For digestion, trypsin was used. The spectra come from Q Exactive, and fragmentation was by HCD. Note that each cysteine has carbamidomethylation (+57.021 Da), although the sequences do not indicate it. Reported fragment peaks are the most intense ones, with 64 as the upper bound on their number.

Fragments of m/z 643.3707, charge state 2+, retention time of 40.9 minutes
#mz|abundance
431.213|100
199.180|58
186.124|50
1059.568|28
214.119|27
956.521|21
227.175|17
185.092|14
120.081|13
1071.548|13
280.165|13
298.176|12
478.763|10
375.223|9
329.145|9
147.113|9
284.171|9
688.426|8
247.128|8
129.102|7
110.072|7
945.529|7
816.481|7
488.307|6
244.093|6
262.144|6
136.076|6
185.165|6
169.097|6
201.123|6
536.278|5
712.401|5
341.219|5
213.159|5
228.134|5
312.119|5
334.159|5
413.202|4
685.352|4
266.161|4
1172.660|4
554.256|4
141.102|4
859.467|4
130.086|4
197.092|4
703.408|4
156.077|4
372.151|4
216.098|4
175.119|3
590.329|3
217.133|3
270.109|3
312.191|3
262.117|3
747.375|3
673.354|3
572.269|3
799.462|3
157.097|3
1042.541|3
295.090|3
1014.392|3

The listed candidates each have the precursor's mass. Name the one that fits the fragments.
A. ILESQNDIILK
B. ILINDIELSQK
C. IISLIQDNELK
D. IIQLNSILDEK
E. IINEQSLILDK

Option E: IINEQSLILDK.

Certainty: confident
Fragment assignments: y1 = 147.113, y2 = 262.144, y3 = 375.223, y4 = 488.307, y6 = 688.426, y7 = 816.481, y8 = 945.529, y9 = 1059.568, y10 = 1172.660, b2 = 227.175, b3 = 341.219, b6 = 685.352, y1-H2O = 129.102, y1-NH3 = 130.086, y7-NH3 = 799.462, y9-NH3 = 1042.541, a2 = 199.180, internal NEQ = 372.151
Likely also present: NVDPFSELVHK, 2+, precursor 642.83. Ions: b2 = 214.119, y2 = 284.171, b3 = 329.145, y6 = 712.401, y7 = 859.467, y8 = 956.521, y9 = 1071.548